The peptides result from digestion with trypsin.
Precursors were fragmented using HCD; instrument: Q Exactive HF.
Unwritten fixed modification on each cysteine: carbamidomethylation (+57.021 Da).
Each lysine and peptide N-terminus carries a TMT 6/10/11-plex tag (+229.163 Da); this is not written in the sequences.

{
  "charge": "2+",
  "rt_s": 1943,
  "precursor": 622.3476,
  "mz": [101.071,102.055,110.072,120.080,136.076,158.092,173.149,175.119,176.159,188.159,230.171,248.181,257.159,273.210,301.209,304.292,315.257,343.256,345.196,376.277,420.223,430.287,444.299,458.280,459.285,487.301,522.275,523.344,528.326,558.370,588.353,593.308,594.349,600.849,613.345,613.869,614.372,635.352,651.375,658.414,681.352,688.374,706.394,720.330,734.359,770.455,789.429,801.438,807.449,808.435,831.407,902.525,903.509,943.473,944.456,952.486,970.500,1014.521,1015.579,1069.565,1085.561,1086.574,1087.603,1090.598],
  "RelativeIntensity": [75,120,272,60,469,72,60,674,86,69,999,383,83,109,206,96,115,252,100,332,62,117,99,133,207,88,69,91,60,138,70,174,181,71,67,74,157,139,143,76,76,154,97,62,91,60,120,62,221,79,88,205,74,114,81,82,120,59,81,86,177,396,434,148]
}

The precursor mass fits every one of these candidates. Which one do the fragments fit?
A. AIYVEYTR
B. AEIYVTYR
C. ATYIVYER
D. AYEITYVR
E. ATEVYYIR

Answer D: AYEITYVR. For the b and y ions, the match counts are 4 for A, 5 for B, 4 for C, 9 for D and 4 for E.

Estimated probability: 0.99
Labelled peaks: immonium E (102.055) | immonium Y (136.076) | y1-NH3 (158.092) | y1 (175.119) | y2-NH3 (257.159) | a1 (273.210) | b1 (301.209) | y3-NH3 (420.223) | b3 (593.308) | precursor-H2O++ (613.345) | y5 (651.375) | b4-H2O (688.374) | b4 (706.394) | b5-H2O (789.429) | b5 (807.449) | y7 (943.473) | b6-H2O (952.486) | b6 (970.500) | b7 (1069.565)